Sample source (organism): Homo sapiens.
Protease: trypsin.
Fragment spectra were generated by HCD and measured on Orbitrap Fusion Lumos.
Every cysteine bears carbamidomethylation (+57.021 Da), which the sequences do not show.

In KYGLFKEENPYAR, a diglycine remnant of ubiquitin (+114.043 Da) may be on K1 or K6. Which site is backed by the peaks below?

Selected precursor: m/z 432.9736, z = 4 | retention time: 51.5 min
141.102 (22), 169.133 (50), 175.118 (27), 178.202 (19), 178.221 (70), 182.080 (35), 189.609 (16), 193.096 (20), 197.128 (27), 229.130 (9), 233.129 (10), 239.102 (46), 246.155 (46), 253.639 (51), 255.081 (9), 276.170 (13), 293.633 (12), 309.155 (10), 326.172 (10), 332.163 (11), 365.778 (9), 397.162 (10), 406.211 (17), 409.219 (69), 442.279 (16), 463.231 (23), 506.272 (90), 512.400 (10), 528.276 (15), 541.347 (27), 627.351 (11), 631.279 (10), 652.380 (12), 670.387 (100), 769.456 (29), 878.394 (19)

The modified site is K1, giving K(+114.04)YGLFKEENPYAR. The observation of b2 at 406.211 and b3 at 463.231 is consistent with K1 and inconsistent with K6.

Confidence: good, 95%
Annotated peaks: 175.12 = y1, 246.16 = y2, 409.22 = y3, 506.27 = y4, 253.64 = y4(2+), 878.39 = y7, 406.21 = b2, 463.23 = b3, 229.13 = y2-NH3, 332.16 = int(PYA)